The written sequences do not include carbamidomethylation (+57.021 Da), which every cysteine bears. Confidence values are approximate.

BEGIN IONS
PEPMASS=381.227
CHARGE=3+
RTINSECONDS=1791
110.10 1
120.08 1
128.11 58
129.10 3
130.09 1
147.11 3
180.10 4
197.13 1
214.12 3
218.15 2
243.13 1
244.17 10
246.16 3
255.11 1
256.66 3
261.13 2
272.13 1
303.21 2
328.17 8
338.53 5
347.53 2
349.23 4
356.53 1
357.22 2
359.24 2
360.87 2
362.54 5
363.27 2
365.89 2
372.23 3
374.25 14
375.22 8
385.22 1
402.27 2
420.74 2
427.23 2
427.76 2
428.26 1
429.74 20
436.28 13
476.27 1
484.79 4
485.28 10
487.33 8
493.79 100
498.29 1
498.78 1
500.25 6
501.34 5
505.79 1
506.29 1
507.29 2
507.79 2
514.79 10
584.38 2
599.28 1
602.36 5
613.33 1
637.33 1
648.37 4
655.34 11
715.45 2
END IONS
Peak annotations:
- y1+, 147.11
- y2+, 303.21
- y3+, 374.25
- y4+, 487.33
- y4++, 244.17
- y5+, 602.36
- y6+, 715.45
- y7++, 436.28
- y8++, 493.79
- b3+, 427.23
- b3++, 214.12
- b5+, 655.34
- b5++, 328.17
- b8++, 498.29
- y1-H2O+, 129.10
- y1-NH3+, 130.09
- y3-NH3+, 357.22
- y7-NH3++, 427.76
- y8-H2O++, 484.79
- y8-NH3++, 485.28
- b5-H2O+, 637.33
- a1+, 128.11
- a2+, 243.13
- p-H2O+++, 375.22
- internal DR, 272.13
- internal DRL, 385.22
- internal DRLD, 500.25
Best match: (ac)-LDRLDLARK (99%)
Modifications: acetylation on the N-terminus
Chemical formula: C49H88N16O15
Intensity explained: 73%
Protein: Coatomer subunit epsilon (COPE, O14579)
Order not shown by the fragments: none

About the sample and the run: The sample was prepared from Homo sapiens. Digestion was done with trypsin. The fragmentation method was HCD.